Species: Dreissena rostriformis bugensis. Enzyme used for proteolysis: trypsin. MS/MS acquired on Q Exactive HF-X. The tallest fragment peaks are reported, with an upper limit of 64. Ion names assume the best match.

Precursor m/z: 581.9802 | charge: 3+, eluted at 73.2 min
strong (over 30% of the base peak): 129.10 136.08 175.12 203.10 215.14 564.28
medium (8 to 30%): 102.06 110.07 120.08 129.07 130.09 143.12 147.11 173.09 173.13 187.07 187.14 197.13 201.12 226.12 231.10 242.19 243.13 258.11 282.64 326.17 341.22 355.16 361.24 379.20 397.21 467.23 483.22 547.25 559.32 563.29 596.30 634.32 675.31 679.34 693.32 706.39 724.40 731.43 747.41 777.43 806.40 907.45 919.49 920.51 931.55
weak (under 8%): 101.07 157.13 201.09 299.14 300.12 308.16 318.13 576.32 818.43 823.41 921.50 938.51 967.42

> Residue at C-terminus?
Arginine, R.

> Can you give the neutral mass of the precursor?
The expression (m/z − 1.00728) × 3 evaluates to 1742.919 Da.

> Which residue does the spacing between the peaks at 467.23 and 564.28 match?
The peaks are 97.05 apart, matching proline (P) with residue mass 97.05.

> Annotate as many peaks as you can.
y1 (175.12), y3 (467.23), y4 (564.28), y4++ (282.64), y5 (693.32), y6 (806.40), y7 (907.45), b2 (242.19), b6 (724.40), y4-NH3 (547.25), y5-H2O (675.31), b6-H2O (706.39), b8-H2O (920.51), b8-NH3 (921.50), PQE internal (355.16), PQEQ internal (483.22), PQEQL internal (596.30), imm Q (101.07), imm E (102.06), imm Y (136.08)

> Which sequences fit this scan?
IKPQEQLTLEPYER (confident)

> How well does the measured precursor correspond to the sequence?
The computed m/z is 581.9807; the error is therefore -0.9 ppm.

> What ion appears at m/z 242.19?
The peak at m/z 242.19 is b2: the first 2 residues (IK), charge 1+.

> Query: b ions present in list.
b2 and b6.